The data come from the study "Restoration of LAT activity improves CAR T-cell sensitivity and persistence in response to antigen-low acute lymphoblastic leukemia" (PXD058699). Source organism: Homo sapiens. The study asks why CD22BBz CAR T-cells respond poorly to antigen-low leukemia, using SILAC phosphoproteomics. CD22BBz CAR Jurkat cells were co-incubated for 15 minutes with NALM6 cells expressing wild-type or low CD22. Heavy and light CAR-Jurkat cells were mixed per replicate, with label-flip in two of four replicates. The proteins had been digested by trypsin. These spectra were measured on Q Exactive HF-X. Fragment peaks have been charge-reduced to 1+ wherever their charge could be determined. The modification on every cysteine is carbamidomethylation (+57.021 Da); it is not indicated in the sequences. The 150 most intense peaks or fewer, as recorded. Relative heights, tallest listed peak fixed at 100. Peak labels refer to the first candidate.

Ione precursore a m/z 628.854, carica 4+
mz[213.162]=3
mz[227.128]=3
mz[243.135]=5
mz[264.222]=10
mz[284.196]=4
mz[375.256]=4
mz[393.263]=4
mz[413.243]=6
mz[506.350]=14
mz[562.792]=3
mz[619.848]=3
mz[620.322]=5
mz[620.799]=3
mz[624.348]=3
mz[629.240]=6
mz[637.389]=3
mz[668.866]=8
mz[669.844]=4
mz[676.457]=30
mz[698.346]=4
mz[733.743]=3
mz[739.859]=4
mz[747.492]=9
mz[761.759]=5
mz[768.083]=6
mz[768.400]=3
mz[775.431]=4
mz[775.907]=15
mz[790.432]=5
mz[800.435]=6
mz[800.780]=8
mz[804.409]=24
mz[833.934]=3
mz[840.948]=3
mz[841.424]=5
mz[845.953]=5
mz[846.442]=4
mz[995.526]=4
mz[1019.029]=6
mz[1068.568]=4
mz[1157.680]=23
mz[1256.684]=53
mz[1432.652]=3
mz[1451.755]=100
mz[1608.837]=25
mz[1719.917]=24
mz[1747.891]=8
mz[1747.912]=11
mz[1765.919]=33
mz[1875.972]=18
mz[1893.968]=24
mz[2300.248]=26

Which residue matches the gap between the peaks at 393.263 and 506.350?
That is a gap of 113.087, so it matches leucine or isoleucine (L/I) (residue mass 113.084).

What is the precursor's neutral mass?
The value is 2511.387 Da, the product of (m/z − 1.00728) and 4.

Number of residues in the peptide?
It has 23 residues.

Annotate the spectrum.
b(2) = 213.162, int(EL) = 243.135, y(2) = 264.222, int(GLL) = 284.196, y(3)-H2O = 375.256, y(3) = 393.263, int(GLLE) = 413.243, y(4) = 506.350, prec-H2O++++ = 624.348, b(11)++ = 668.866, y(6) = 676.457, y(7) = 747.492, b(13)++ = 775.907, y(22)+++ = 800.435, b(15)-H2O++ = 845.953, b(15)-NH3++ = 846.442, b(19)-NH3++ = 995.526, b(12) = 1451.755, b(16)-H2O = 1747.912, b(16) = 1765.919, b(18)-H2O = 1875.972, b(18) = 1893.968, y(21) = 2300.248

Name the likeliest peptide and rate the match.
IVSR(+6)PEELR(+6)EDDVGTGAGLLEIK(+4)
Match probability: 99%

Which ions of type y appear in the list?
y2, y3, y4, y6, y7, y21 and y22.

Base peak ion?
That's b(12) at m/z 1451.755, in other words the first 12 residues (IVSRPEELREDD), charge 1+.

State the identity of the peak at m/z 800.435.
The ion y(22)+++ gives the peak at m/z 800.435; it corresponds to the last 22 residues (VSRPEELREDDVGTGAGLLEIK), charge 3+.